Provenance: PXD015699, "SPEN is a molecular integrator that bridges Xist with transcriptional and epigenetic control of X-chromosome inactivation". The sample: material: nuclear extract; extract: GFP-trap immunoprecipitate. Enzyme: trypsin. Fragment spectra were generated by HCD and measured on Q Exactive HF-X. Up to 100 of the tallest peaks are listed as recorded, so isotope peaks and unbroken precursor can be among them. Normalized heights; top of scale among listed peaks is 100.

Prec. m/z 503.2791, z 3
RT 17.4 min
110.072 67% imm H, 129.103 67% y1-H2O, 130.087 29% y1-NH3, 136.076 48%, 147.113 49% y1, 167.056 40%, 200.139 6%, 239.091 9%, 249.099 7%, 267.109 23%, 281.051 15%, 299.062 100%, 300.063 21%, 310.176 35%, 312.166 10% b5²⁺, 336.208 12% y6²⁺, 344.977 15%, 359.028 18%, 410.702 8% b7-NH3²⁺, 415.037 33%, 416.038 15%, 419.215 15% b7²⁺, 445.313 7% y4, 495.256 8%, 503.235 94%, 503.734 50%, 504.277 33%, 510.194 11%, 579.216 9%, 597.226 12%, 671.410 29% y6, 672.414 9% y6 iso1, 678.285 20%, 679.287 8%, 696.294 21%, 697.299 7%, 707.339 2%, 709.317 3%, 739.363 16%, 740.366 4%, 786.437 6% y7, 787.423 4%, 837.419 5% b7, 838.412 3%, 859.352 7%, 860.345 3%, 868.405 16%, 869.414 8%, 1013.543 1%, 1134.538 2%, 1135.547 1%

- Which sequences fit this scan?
  KTQHQVDPEAKVK - near certain
Further peaks fit a co-eluting peptide: HENESVYK/2 at m/z 503.24, with b2 267.109, y2 310.176, b4 510.194, b5 597.226, b6 696.294, y6 739.363, b7 859.352, y7 868.405